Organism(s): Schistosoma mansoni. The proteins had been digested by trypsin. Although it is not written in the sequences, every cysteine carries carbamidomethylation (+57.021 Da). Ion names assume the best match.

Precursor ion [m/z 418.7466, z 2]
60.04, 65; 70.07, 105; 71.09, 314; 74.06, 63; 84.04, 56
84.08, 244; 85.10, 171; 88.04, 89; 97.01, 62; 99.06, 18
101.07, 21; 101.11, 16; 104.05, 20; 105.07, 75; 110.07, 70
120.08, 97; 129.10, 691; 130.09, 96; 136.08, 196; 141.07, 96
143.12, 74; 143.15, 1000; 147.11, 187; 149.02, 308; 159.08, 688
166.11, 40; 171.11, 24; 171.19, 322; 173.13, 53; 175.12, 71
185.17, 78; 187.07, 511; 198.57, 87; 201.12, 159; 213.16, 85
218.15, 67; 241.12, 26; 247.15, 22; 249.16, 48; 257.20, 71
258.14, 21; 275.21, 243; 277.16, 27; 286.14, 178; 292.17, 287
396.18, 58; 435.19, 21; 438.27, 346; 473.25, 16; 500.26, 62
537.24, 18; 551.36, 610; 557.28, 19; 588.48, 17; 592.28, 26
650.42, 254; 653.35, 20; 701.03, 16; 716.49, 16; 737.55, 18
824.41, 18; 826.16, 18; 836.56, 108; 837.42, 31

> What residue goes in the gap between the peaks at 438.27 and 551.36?
The gap amounts to 113.09; the matching residue is leucine or isoleucine (L/I) at residue mass 113.08.

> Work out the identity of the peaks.
147.11,y1 +K
275.21,y2 +K
438.27,y3 +Y
551.36,y4 +L
650.42,y5 +V
187.07,b2 +DA
286.14,b3 +V
129.10,y1-H2O
130.09,y1-NH3
257.20,y2-H2O
88.04,a1
159.08,a2
258.14,a3
84.08,immonium K-NH3
101.11,immonium K
136.08,immonium Y

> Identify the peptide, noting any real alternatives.
- DAVLYKK (very strong, 99%)